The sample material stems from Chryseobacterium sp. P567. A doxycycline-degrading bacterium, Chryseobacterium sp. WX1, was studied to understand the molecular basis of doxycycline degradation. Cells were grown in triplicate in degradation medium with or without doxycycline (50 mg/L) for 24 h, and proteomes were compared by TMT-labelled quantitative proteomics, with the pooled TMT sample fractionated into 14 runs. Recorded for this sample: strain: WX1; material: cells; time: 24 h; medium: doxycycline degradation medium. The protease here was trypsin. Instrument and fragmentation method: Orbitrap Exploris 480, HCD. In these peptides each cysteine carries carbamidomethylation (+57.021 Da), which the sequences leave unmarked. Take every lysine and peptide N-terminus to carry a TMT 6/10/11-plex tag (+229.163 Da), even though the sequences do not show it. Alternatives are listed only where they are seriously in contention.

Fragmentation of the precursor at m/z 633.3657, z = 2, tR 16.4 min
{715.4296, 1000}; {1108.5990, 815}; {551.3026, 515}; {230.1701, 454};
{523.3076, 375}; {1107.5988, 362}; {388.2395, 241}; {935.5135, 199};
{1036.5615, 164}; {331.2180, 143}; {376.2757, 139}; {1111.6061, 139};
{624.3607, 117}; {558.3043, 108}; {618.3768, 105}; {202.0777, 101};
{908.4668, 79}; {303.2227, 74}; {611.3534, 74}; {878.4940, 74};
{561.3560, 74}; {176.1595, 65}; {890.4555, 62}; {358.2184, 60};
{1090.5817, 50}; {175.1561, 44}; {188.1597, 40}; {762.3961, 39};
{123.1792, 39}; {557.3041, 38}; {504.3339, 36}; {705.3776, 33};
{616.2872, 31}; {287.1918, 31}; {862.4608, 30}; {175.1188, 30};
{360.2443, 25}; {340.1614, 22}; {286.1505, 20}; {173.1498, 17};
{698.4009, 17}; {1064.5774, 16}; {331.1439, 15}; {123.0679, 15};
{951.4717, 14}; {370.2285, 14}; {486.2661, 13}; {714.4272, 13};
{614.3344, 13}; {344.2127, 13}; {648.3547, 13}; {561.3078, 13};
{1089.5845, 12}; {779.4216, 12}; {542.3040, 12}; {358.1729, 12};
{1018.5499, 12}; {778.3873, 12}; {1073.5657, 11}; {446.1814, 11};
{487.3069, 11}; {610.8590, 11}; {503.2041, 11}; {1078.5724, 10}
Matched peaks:
| m/z | ion |
|---|---|
| 376.2757 | y1 |
| 504.3339 | y2 |
| 561.3560 | y3 |
| 618.3768 | y4 |
| 715.4296 | y5 |
| 358.2184 | y5(2+) |
| 878.4940 | y6 |
| 935.5135 | y7 |
| 331.2180 | b1 |
| 388.2395 | b2 |
| 551.3026 | b3 |
| 648.3547 | b4 |
| 705.3776 | b5 |
| 762.3961 | b6 |
| 890.4555 | b7 |
| 487.3069 | y2-NH3 |
| 698.4009 | y5-NH3 |
| 370.2285 | b2-H2O |
| 303.2227 | a1 |
| 360.2443 | a2 |
| 523.3076 | a3 |
| 862.4608 | a7 |
| 624.3607 | parent-H2O(2+) |
| 340.1614 | int. PGGQ |
| 230.1701 | whole tag |
Sequence: TGYPGGQK
Reliability: high, 99%
Calculated monoisotopic mass: 1264.7181 Da
Matched intensity: 61%
Backbone bonds with an ion: 7 of 7
Specificity: one end was not made by the enzyme
Order taken from the database: none